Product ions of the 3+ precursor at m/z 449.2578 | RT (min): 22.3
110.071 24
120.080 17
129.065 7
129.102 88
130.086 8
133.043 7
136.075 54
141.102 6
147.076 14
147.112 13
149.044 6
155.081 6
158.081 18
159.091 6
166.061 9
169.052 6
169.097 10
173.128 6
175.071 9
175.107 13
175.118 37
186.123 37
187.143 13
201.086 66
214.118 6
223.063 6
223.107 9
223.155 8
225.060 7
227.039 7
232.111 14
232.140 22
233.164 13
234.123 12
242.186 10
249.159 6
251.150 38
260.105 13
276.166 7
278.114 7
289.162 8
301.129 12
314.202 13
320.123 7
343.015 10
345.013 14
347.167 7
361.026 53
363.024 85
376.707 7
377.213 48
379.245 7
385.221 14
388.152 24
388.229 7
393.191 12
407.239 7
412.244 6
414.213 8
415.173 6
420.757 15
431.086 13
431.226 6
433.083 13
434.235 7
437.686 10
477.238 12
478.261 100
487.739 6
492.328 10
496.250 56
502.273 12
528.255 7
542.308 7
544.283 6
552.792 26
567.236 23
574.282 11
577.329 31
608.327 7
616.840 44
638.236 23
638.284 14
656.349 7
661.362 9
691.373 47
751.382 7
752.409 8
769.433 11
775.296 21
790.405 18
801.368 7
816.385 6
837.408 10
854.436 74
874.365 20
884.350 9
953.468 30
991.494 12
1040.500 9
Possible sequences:
#1 LKLHYNVTTTR (very high)
PTMs: none
Molecular formula: C60H100N18O17
Precursor error: +0.1 ppm
Bond coverage: 10 of 10
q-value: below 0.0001
Peak labels:
110.07 → immonium H
136.08 → immonium Y
175.12 → y1
242.19 → b2
276.17 → y2
376.71 → b6-NH3++
377.21 → y3
379.25 → internal KLH
385.22 → b6++
414.21 → internal LHY
415.17 → internal HYN
478.26 → y4
487.74 → y8-NH3++
492.33 → b4
496.25 → y8++
528.26 → internal LHYN
542.31 → internal KLHY
544.28 → y9-NH3++
552.79 → y9++
577.33 → y5
608.33 → y10-NH3++
616.84 → y10++
691.37 → y6
752.41 → b6-NH3
769.43 → b6
837.41 → y7-NH3
854.44 → y7
991.49 → y8

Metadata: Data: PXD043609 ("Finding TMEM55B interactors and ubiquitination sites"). The material is from Homo sapiens. Sample details: strain: U2OS; material: cells; genotype: overexpression of TMEM55B-GFP; extract: GFP immunoprecipitation, gel bands. Digest: trypsin. The instrument in this experiment was Orbitrap Fusion Lumos; ions were fragmented by HCD.